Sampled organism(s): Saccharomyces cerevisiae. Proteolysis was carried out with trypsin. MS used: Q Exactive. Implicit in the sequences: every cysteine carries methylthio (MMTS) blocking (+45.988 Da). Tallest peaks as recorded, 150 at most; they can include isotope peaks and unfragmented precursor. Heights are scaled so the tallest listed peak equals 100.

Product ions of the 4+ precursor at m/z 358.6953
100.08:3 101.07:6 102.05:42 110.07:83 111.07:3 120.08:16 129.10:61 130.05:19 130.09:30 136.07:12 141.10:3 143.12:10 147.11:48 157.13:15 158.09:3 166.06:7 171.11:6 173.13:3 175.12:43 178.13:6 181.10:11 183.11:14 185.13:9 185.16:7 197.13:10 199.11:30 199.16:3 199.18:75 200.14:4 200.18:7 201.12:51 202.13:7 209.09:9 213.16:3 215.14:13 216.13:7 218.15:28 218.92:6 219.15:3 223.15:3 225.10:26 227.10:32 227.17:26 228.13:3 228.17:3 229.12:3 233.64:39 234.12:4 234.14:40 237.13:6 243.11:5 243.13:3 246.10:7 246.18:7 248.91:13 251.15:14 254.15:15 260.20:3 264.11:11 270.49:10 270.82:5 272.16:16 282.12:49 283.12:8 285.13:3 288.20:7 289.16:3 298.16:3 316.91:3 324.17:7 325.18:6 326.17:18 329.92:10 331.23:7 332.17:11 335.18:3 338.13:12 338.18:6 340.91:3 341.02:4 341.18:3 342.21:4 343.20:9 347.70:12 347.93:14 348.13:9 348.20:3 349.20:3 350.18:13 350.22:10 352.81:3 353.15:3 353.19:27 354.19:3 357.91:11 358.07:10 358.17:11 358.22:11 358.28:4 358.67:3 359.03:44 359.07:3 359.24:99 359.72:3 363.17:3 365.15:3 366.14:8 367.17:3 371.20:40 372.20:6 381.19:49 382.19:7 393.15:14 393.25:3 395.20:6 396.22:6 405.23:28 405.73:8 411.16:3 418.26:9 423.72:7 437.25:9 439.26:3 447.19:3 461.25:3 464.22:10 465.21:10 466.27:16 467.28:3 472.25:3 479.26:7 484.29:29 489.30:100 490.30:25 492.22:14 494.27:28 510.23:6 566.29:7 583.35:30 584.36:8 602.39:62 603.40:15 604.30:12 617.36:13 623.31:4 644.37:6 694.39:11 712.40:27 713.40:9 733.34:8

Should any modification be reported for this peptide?
Negative.

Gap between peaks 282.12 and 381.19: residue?
The residue mass of valine (V) is 99.07, which matches the gap of 99.07.

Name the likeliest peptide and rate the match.
GSHVLEPEVIHSK (high)

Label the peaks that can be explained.
immonium E 102.05 | immonium H 110.07 | immonium H+i 111.07 | y1-H2O 129.10 | y1-NH3 130.09 | y1 147.11 | y2-H2O 216.13 | y4-H2O(2+) 233.64 | y2 234.14 | b3-H2O 264.11 | y7(3+) 270.49 | y7(3+)+i 270.82 | b3 282.12 | b3+i 283.12 | internal SHV 324.17 | internal PEV 326.17 | internal IHS 338.18 | y6-H2O(2+) 347.70 | y6-H2O(2+)+i 348.20 | internal HVL 350.22 | y3-H2O 353.19 | y3-H2O+i 354.19 | b4-H2O 363.17 | y3 371.20 | y3+i 372.20 | b4 381.19 | b4+i 382.19 | y7-H2O(2+) 396.22 | y7(2+) 405.23 | y7(2+)+i 405.73 | internal SHVL 437.25 | internal VLEP 439.26 | y4-H2O 466.27 | y4-H2O+i 467.28 | internal HVLE 479.26 | y4 484.29 | b5 494.27 | y5 583.35 | y5+i 584.36 | b6 623.31 | y6-H2O 694.39 | y6 712.40 | y6+i 713.40